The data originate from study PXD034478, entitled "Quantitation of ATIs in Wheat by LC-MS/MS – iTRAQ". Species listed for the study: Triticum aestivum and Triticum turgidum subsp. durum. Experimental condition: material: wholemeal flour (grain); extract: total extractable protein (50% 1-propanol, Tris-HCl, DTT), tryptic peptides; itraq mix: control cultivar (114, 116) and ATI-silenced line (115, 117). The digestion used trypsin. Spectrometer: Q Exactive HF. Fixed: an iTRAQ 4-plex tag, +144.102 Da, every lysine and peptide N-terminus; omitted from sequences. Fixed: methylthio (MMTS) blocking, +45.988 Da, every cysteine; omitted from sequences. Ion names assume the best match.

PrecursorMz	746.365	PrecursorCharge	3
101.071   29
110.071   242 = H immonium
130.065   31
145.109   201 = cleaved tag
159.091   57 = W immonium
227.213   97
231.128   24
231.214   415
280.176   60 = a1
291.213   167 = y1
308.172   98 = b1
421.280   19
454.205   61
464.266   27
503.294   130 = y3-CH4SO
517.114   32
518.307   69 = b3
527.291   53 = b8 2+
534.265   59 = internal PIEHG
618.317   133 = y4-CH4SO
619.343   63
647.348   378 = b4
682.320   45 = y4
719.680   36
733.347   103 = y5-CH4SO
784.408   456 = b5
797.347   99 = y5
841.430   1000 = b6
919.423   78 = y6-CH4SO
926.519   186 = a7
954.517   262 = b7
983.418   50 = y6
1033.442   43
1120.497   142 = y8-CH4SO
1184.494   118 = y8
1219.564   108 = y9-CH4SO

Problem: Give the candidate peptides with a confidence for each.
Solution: YPIEHGIVSNWDDM(+15.99)EK - 0.99

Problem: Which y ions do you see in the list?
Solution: y1, y4, y5, y6 and y8.

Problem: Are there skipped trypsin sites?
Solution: Count: 0.